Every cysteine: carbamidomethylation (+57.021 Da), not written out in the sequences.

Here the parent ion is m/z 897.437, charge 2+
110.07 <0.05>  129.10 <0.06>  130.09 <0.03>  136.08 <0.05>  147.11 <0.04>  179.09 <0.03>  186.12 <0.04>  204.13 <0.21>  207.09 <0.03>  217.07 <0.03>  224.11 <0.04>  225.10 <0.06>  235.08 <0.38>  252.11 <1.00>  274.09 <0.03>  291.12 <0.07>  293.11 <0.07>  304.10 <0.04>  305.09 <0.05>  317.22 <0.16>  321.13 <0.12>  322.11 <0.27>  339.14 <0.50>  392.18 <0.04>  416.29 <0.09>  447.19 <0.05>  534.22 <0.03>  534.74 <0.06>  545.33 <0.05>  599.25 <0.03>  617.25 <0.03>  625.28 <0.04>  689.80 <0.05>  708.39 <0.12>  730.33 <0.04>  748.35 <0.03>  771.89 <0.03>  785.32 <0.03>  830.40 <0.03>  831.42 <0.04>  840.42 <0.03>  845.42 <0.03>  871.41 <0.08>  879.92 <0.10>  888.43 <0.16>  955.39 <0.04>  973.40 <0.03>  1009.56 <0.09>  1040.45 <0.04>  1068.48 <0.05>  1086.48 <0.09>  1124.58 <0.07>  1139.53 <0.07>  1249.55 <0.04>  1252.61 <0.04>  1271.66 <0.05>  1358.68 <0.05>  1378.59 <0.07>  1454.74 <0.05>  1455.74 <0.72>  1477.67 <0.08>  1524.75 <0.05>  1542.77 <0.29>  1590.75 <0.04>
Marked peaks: 147.11 -> y1 +K; 204.13 -> y2 +G; 317.22 -> y3 +I; 416.29 -> y4 +V; 545.33 -> y5 +E; 708.39 -> y6 +Y; 1009.56 -> y9 +STI; 1124.58 -> y10 +N(+0.98); 1271.66 -> y11 +F; 1358.68 -> y12 +S; 1455.74 -> y13 +P; 1542.77 -> y14 +S; 771.89 -> y14^2; 840.42 -> y15^2 +H; 252.11 -> b2 +NH; 339.14 -> b3 +S; 785.32 -> b7; 973.40 -> b9 +ST; 1086.48 -> b10 +I; 1249.55 -> b11 +Y; 625.28 -> b11^2; 1378.59 -> b12 +E; 689.80 -> b12^2; 1477.67 -> b13 +V; 1590.75 -> b14 +I; 129.10 -> y1-18; 130.09 -> y1-17; 186.12 -> y2-18; 1524.75 -> y14-18; 831.42 -> y15-18^2; 235.08 -> b2-17; 321.13 -> b3-18; 322.11 -> b3-17; 955.39 -> b9-18; 1068.48 -> b10-18; 534.74 -> b10-18^2; 730.33 -> b13-18^2; 224.11 -> a2; 888.43 -> p-18^2; 207.09 -> internal-HS-18; 225.10 -> internal-HS; 293.11 -> internal-YE; 392.18 -> internal-YEV; 447.19 -> internal-PSFN(+0.98); 534.22 -> internal-PSFN(+0.98)S; 110.07 -> imm. H; 136.08 -> imm. Y
Assignment: NHSPSFN(+0.98)STIYEVIGK (secure)
Modified residues: deamidation on N7 | Formula: C80H120N20O27 | Monoisotopic mass: 1792.8632 Da | Protein: Natural killer cell receptor 2B4 (CD244, Q9BZW8) | Position in protein: 332-347 | Taxon: Homo sapiens | Stretches of unproven order: S8-T9

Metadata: Material from Homo sapiens was analysed. Digestion enzyme: trypsin. The method of fragmentation was HCD.